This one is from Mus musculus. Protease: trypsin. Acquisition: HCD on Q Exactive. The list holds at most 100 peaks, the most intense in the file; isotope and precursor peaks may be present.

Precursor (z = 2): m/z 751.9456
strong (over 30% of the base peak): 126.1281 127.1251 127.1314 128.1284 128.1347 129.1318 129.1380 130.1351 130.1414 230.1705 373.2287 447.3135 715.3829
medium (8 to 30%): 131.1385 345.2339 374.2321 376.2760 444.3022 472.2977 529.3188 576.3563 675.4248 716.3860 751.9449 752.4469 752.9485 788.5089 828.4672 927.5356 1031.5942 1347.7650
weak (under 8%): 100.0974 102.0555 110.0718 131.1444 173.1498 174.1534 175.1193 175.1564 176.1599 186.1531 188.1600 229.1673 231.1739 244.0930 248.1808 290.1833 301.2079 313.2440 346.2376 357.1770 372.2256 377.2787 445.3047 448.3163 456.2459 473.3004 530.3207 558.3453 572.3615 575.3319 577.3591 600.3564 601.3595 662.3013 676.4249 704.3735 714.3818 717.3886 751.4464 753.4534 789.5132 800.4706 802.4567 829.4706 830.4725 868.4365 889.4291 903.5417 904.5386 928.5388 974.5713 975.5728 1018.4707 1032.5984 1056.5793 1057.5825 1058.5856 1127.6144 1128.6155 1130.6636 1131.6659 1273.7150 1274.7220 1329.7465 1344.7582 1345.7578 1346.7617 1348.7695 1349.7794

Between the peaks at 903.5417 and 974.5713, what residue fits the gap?
Spacing 71.0296 -> alanine (A), residue mass 71.0371.

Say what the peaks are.
376.2760 (y1 +K(tmt)), 447.3135 (y2 +A), 576.3563 (y3 +E), 675.4248 (y4 +V), 788.5089 (y5 +L), 903.5417 (y6 +D), 974.5713 (y7 +A), 1031.5942 (y8 +G), 1130.6636 (y9 +V), 373.2287 (b1 +(tmt)-E(me)), 472.2977 (b2 +V), 529.3188 (b3 +G), 600.3564 (b4 +A), 715.3829 (b5 +D), 828.4672 (b6 +L), 927.5356 (b7 +V), 1056.5793 (b8 +E), 1127.6144 (b9 +A), 558.3453 (y3-H2O), 345.2339 (a1), 444.3022 (a2), 572.3615 (a4), 800.4706 (a6), 751.9449 (prec++), 244.0930 (int. GAD), 357.1770 (int. GADL), 102.0555 (imm(E)), 230.1705 (cleaved tag), 126.1281 (reporter ion), 127.1251 (reporter ion), 127.1314 (reporter ion), 128.1284 (reporter ion), 128.1347 (reporter ion), 129.1318 (reporter ion), 129.1380 (reporter ion), 130.1351 (reporter ion), 130.1414 (reporter ion), 131.1385 (reporter ion), 131.1444 (reporter ion), 231.1739 (cleaved tag 13C), 346.2376 (a1 13C), 374.2321 (b1 13C), 377.2787 (y1 13C), 445.3047 (a2 13C), 448.3163 (y2 13C), 473.3004 (b2 13C), 530.3207 (b3 13C), 577.3591 (y3 13C), 601.3595 (b4 13C), 676.4249 (y4 13C), 716.3860 (b5 13C), 717.3886 (b5 13C2), 752.4469 (prec++ 13C), 752.9485 (prec++ 13C2), 753.4534 (prec++ 13C3), 789.5132 (y5 13C), 829.4706 (b6 13C), 830.4725 (b6 13C2), 904.5386 (y6 13C), 928.5388 (b7 13C), 975.5728 (y7 13C), 1032.5984 (y8 13C), 1057.5825 (b8 13C), 1058.5856 (b8 13C2), 1128.6155 (b9 13C), 1131.6659 (y9 13C)

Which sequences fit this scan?
(tmt)-E(me)VGADLVEAK(tmt)
Probability: 90%

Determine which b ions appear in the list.
b1, b2, b3, b4, b5, b6, b7, b8 and b9.

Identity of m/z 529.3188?
m/z 529.3188 is assigned as b3, that is, the first 3 residues (EVG), charge 1+.

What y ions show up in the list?
y1, y2, y3, y4, y5, y6, y7, y8 and y9.

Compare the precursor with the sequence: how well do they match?
The theoretical value, m/z 751.9452, yields a relative error of +0.6 ppm.